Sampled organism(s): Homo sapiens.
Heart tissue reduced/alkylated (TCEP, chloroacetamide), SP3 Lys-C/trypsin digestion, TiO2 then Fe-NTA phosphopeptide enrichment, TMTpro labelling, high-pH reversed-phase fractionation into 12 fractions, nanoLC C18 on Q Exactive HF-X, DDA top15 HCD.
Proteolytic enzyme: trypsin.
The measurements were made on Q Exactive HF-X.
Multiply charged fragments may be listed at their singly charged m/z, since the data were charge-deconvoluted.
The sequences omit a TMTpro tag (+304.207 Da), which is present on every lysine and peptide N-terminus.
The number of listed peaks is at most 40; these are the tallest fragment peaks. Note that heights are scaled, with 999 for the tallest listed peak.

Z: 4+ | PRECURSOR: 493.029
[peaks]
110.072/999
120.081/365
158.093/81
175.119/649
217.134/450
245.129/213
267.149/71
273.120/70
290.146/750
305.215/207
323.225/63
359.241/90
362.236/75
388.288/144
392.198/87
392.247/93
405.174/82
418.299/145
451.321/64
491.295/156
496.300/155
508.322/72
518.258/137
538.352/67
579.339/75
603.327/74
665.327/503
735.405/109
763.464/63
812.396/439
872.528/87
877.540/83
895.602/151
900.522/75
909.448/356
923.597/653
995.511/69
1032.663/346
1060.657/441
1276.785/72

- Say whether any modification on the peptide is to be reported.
  No, none to report.

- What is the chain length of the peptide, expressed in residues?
  It contains 10 residues.

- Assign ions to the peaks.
  - y1, 175.119
- y2, 290.146
- y3, 405.174
- y4, 518.258
- y5, 665.327
- y6, 812.396
- y7, 909.448
- b1, 491.295
- b2, 923.597
- b3, 1060.657
- y1-NH3, 158.093
- y2-NH3, 273.120
- a2, 895.602
- a3, 1032.663
- internal PF-CO, 217.134
- internal PF, 245.129
- internal PFF, 392.198
- H immonium, 110.072
- F immonium, 120.081
- whole tag, 305.215

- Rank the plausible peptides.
  * WKHPFFLDDR [99%]

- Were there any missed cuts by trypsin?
  The chain stayed uncut after K2, which makes 1.